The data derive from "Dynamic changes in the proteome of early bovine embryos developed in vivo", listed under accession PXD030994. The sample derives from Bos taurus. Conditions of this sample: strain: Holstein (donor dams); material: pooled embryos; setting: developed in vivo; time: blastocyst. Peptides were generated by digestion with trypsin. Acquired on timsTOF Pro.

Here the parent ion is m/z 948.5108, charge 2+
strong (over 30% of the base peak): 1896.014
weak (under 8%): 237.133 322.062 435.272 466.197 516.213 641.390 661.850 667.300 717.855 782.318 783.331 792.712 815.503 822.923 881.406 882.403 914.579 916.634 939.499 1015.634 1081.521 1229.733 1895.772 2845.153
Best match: HVTEEADVTVGPLIFLR 0.90
Modified residues: none
Backbone bonds with an ion: 7 of 16
Protein's organism: Bos taurus
Observed mass: 1895.007 Da
Residues whose order the peaks leave open: H1-V2, T3-A6, G11-I14, F15-R17
Peak identities: [(237.133, "b2"), (435.272, "y3"), (667.300, "b6"), (782.318, "b7"), (815.503, "y7"), (881.406, "b8"), (882.403, "b8 M+1"), (914.579, "y8"), (939.499, "precursor-H2O 2+"), (1015.634, "y9"), (1081.521, "b10"), (1229.733, "y11"), (1896.014, "precursor")]